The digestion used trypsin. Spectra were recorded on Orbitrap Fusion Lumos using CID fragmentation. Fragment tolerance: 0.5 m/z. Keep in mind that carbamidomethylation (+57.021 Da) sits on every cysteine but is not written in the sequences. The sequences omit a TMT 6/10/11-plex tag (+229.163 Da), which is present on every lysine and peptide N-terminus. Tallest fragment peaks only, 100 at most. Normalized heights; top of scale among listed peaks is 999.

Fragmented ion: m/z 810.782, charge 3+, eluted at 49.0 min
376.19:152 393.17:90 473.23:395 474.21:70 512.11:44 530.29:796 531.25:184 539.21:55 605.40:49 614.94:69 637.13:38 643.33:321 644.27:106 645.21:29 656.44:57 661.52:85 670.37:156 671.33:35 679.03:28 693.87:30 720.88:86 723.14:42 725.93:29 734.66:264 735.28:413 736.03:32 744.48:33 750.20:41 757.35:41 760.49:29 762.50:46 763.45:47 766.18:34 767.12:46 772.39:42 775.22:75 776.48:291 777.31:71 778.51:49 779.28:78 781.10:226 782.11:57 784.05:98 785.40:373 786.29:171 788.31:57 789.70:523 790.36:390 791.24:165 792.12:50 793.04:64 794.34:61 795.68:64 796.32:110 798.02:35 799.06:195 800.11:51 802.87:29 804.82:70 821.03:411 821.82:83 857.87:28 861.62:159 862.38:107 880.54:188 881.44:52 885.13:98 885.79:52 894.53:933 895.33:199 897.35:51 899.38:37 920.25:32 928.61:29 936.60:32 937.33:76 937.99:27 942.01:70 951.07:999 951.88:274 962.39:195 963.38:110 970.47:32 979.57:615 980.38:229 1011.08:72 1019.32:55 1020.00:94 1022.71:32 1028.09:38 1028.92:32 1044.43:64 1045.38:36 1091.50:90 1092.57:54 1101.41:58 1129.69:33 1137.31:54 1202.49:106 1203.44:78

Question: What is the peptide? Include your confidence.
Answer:
  YPIFFFGTHETAFLGPK 99%

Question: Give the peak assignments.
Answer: b14^2 (951.07); b13^2 (894.53); y3 (530.29); b15^2 (979.57); b10^2 (735.28); b12^2 (821.03); y2 (473.23); y5 (790.36); b11^2 (785.40); y4 (643.33); b11-H2O^2 (776.48); y3+i (531.25); y5+i (791.24); b9^2 (670.37); y1 (376.19); b8 (1202.49); y4+i (644.27); y16^2 (1020.00); y8 (1091.50); b1 (393.17); b8+i (1203.44); y2+i (474.21); b6 (1044.43); b7 (1101.41); y8+i (1092.57); b5 (897.35); y5-H2O (772.39); b6+i (1045.38); y11^2 (693.87)

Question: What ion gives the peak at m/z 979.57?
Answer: m/z 979.57 is b15^2: the first 15 residues (YPIFFFGTHETAFLG), charge 2+.

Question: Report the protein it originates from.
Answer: Hepatoma-derived growth factor-related protein 2 (HDGFL2, Q7Z4V5), residues 40 to 56; number of other genes with the same peptide: 1.

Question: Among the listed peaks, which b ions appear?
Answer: b1, b5, b6, b7, b8, b9, b10, b11, b12, b13, b14 and b15.

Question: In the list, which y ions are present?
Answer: y1, y2, y3, y4, y5, y8, y11 and y16.